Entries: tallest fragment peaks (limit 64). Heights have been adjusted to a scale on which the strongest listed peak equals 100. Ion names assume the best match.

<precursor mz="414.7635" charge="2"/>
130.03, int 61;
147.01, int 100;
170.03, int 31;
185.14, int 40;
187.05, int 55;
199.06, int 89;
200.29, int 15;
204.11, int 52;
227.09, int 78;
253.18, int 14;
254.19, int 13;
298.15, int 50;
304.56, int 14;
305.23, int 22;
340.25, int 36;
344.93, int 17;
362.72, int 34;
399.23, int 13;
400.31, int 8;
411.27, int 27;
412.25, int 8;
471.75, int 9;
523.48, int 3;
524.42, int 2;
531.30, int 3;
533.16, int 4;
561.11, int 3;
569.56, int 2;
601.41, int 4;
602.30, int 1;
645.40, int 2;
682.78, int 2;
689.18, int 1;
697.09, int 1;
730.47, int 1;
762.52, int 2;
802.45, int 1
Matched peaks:
147.01	y1
204.11	y2
305.23	y3
227.09	b2
340.25	b3
411.27	b4
524.42	b5
130.03	y1-NH3
187.05	y2-NH3
199.06	a2
412.25	b4 isotope
Peptide matches:
#1 LLLAITGQ 99%
Formula: C38H69N9O11
Theoretical neutral mass: 827.5117 Da
Matched intensity: 65%
Backbone bonds with an ion: 6 of 7
Protein match: Annexin (anxa7.S, A0AA97PYN2)
Position in protein: 521-528
Species: Xenopus laevis
Observed mass: 827.512 Da
Order taken from the database: none

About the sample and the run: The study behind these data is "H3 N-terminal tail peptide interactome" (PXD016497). Source species: Xenopus laevis. Conditions of this sample: material: egg extract; extract: biotinylated H3.3 N-terminal tail peptide pull-down, streptavidin beads. enzyme=trypsin. The mass spectrometer used was Orbitrap Fusion, with HCD as the fragmentation method. Fragments were measured at unit resolution, so match them within 0.5 m/z.